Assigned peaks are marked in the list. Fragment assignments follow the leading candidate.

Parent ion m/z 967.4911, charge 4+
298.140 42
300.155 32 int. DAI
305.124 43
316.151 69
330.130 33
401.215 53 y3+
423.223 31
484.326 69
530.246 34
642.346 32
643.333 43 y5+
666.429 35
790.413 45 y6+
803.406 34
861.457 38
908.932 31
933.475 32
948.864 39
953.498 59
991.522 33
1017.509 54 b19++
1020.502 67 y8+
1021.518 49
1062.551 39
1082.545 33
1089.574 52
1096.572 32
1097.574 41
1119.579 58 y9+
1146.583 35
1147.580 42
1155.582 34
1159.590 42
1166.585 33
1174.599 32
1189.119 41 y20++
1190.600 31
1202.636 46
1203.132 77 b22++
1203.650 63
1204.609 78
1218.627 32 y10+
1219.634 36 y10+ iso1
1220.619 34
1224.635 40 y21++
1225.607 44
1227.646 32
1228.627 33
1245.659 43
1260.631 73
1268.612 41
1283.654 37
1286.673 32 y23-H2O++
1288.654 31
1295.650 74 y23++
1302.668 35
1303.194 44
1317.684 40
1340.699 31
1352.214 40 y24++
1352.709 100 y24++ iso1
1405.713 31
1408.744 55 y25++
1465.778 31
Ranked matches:
1) LETEDYDAIILAAAGLSRMGWKQDVVTEFLEPER at M+1 [0.90]
PTMs: none
Monoisotopic mass: 3864.9244 Da
Matched intensity: 31%
Backbone bonds with an ion: 13 of 33
Measured neutral mass: 3865.935 Da (M+1 peak)

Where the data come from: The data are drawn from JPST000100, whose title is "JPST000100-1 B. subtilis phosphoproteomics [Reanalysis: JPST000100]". Species sampled: Bacillus subtilis. Sample conditions: extract: phosphopeptide enrichment. The proteins had been digested by trypsin. Which instrument? TripleTOF 5600.